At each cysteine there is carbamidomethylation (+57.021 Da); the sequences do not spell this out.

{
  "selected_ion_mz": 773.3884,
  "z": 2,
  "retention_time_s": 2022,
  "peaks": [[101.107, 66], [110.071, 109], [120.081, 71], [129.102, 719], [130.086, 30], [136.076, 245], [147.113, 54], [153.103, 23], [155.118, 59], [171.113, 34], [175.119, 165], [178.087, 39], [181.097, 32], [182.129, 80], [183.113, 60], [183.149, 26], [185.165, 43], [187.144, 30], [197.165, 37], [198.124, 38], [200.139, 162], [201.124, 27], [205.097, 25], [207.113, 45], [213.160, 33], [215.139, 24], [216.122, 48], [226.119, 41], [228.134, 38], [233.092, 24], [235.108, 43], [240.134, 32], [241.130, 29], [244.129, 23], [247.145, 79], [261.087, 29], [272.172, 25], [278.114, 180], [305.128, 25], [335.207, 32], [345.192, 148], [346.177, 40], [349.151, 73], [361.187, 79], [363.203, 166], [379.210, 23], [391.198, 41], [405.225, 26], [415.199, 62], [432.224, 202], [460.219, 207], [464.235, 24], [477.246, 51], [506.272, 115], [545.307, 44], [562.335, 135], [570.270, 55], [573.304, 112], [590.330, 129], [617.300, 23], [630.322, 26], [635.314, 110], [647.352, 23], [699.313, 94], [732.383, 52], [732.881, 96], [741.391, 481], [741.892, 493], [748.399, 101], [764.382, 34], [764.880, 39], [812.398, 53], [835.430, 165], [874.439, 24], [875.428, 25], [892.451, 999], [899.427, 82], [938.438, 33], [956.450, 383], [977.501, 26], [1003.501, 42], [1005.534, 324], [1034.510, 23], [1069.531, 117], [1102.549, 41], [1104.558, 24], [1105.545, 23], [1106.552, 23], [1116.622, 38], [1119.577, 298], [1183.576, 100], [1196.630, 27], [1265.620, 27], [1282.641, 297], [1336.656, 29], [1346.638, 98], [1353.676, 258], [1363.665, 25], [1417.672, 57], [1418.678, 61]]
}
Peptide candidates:
- KAYNLGSIETFM(+15.99)R | 0.99
Modified residues: oxidation on M12; Calculated monoisotopic mass: 1544.7657 Da; Mass error: -2.2 ppm; Bond coverage: 10 of 12; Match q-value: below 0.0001; Residues the ladder does not order: T10-M12
Fragment assignments: 101.107 a1; 120.081 F immonium; 136.076 Y immonium; 175.119 y1; 182.129 b2-H2O; 183.113 b2-NH3; 200.139 b2; 305.128 y2-NH3; 335.207 a3; 345.192 b3-H2O; 346.177 b3-NH3; 349.151 AYN internal; 363.203 b3; 391.198 YNL internal; 405.225 y3-CH4SO; 460.219 b4-NH3; 477.246 b4; 506.272 y4-CH4SO; 562.335 a5; 570.270 y4; 573.304 b5-NH3; 590.330 b5; 630.322 b6-NH3; 635.314 y5-CH4SO; 647.352 b6; 699.313 y5; 741.391 prec-CH4SO++; 741.892 prec-CH4SO++ isotope; 748.399 y6-CH4SO; 764.382 prec-H2O++; 764.880 prec-NH3++; 812.398 y6; 835.430 y7-CH4SO; 892.451 y8-CH4SO; 899.427 y7; 938.438 y8-H2O; 956.450 y8; 1005.534 y9-CH4SO; 1069.531 y9; 1119.577 y10-CH4SO; 1183.576 y10; 1282.641 y11-CH4SO; 1346.638 y11; 1353.676 y12-CH4SO; 1417.672 y12; 1418.678 y12 isotope

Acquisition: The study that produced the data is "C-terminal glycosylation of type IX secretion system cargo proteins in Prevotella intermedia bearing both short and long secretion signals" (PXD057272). The sample was taken from Prevotella intermedia ATCC 25611 = DSM 20706. Sample conditions: strain: ATCC 25611; medium: brain-heart infusion and tryptic soy broth with hemin, vitamin K and cysteine; time: 24 h growth. Cleavage enzyme: trypsin. The spectra were recorded on Orbitrap Fusion Lumos.